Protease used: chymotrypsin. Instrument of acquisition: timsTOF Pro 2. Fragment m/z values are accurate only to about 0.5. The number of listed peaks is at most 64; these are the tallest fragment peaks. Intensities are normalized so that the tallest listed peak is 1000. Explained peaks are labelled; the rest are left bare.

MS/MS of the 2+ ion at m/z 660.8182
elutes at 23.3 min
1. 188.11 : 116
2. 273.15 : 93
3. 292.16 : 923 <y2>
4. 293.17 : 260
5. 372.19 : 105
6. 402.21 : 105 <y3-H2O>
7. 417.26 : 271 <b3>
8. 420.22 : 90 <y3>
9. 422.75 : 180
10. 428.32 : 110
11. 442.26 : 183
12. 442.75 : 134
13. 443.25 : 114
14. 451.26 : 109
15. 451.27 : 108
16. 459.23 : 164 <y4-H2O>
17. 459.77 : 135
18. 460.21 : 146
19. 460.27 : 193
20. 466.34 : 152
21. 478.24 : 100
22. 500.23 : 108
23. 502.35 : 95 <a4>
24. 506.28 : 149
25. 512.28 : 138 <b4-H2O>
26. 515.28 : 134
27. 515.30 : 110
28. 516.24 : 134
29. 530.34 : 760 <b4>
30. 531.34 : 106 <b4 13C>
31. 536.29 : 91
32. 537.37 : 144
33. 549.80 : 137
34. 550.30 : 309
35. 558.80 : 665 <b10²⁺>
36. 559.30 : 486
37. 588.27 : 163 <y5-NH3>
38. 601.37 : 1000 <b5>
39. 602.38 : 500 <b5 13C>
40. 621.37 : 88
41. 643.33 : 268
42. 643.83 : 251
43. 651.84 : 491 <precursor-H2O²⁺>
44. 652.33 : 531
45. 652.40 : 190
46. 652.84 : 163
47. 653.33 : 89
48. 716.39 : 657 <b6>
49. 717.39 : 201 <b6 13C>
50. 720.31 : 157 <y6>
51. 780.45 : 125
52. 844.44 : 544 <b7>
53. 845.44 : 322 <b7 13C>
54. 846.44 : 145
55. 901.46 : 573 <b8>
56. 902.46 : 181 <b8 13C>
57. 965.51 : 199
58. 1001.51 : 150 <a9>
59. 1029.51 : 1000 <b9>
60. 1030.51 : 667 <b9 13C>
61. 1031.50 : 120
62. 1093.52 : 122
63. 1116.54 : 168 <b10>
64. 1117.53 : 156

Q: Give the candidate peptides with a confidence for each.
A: RM[Oxidation]LLADQGQSW
Probability: 99%

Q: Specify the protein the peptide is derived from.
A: Glutathione S-transferase P (GSTP1, P09211), residues 19 to 29.

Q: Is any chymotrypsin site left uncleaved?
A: Missed cleavages: 2; C-terminal to L3 and L4.

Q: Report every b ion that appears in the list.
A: b3, b4, b5, b6, b7, b8, b9 and b10.